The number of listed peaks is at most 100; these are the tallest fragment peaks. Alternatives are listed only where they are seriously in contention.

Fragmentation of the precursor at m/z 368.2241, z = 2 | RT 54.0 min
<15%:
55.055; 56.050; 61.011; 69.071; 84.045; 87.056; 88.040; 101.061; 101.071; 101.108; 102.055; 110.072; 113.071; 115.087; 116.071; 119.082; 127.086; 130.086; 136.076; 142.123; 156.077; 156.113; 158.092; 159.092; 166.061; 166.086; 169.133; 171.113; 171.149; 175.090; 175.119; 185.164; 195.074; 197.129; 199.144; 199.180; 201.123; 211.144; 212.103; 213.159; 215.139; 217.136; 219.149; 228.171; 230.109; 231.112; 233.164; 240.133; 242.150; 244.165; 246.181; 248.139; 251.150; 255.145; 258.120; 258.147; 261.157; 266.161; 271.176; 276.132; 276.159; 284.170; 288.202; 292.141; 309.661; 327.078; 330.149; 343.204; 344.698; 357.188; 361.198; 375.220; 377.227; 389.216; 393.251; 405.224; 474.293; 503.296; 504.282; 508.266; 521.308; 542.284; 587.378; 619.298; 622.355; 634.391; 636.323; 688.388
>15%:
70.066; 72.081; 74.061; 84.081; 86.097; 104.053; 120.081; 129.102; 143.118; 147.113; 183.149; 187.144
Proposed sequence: TIFGGIK
Reliability: 40%
Competing matches: TLFGGLK [40%]
The I/L forms fit the peaks equally well.
Fragment assignments for the first candidate:
- 147.113: y1 +K
- 521.308: y5
- 261.157: y5²⁺
- 634.391: y6 +I
- 215.139: b2 +TI
- 129.102: y1-H2O
- 130.086: y1-NH3
- 504.282: y5-NH3
- 197.129: b2-H2O
- 74.061: a1
- 187.144: a2
- 84.081: imm(K-NH3)
- 86.097: imm(L/I)
- 101.108: imm(K)
- 120.081: imm(F)

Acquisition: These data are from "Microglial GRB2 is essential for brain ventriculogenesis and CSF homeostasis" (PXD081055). Material from Mus musculus was analysed. Sample details: material: whole brain; genotype: wild type (Grb2 fl/fl control). Proteolytic enzyme: trypsin. The mass spectrometer used was Q Exactive Plus, with HCD as the fragmentation method.